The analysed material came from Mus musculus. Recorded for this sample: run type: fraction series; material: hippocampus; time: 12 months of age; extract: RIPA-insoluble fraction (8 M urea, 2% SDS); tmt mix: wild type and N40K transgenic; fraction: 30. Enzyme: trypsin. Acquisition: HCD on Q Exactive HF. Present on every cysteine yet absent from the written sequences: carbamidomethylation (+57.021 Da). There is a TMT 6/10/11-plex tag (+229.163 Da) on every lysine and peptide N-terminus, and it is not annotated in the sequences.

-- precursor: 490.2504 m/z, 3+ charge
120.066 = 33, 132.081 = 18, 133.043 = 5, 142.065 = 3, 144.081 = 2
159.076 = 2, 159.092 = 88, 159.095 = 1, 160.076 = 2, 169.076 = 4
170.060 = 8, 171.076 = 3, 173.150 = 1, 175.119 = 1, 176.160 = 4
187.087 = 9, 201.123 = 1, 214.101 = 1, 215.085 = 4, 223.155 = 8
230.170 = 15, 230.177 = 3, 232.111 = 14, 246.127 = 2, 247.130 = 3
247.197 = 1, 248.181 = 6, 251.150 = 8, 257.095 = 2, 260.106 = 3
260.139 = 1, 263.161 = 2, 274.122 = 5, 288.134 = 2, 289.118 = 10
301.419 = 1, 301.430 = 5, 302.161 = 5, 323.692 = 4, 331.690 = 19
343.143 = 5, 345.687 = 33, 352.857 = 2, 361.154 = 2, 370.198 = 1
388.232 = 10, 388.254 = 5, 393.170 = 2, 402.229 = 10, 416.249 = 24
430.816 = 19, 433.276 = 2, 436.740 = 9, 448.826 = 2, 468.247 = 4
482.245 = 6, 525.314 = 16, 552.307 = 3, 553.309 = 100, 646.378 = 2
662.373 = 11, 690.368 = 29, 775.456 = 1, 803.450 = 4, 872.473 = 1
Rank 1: WHHICVTWT
Est. probability: 98%
Could also be: nothing close
PTMs: only the fixed ones
Monoisotopic mass: 1467.7284 Da
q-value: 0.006
Species: Mus musculus
Observed mass: 1467.729 Da
Cleavage: one end was not made by the enzyme
Annotation:
mz,ion
553.309,b2
159.092,W immonium
345.687,b3²⁺
120.066,y1
690.368,b3
416.249,b1
525.314,a2
230.170,whole tag
232.111,internal CV-CO
662.373,a3
402.229,b4²⁺
251.150,internal HI
223.155,internal HI-CO
482.245,b5²⁺
343.143,internal CVT-H2O
274.122,internal IC
388.254,a1
133.043,C(cam) immonium
803.450,b4
260.106,internal CV
361.154,internal CVT
288.134,y2-H2O
246.127,internal IC-CO
775.456,a4
201.123,internal VT